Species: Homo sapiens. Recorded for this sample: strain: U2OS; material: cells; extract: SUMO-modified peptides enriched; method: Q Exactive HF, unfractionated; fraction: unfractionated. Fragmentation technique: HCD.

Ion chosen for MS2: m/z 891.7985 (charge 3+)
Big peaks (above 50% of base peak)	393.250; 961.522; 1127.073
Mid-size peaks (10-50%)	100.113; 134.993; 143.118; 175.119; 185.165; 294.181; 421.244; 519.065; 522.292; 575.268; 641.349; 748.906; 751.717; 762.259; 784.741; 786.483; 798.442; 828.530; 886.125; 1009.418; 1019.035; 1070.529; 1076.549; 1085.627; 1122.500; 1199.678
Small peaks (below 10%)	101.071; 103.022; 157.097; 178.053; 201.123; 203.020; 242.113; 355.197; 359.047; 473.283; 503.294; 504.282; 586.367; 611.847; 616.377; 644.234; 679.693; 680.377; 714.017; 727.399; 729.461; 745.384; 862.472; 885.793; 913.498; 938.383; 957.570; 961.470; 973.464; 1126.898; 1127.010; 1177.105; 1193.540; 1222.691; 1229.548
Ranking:
  [-17.0265]-QPLVTDDPTQVHHHQEVILVQTR, probability 0.99
Modified residues: cyclisation to pyroglutamate on the N-terminus
Formula: C117H185N35O37
Intensity explained: 60%
Protein match: Transcriptional repressor protein YY1 (YY1, P25490)
Position in protein: 87-109
Organism: Homo sapiens
Order taken from the database: Q1-L3, P8-T9, V20-T22
Assignments: 175.119 y1, 503.294 y4, 616.377 y5, 729.461 y6, 828.530 y7, 957.570 y8, 1085.627 y9, 1222.691 y10, 611.847 y10++, 680.377 y11++, 748.906 y12++, 798.442 y13++, 862.472 y14++, 961.522 y16++, 1019.035 y17++, 1076.549 y18++, 1127.073 y19++, 784.741 y20+++, 421.244 b4, 522.292 b5, 504.282 b5-H2O, 294.181 a3, 393.250 a4, 885.793 precursor-H2O+++, 886.125 precursor-NH3+++, 201.123 int. VT, 101.071 imm Q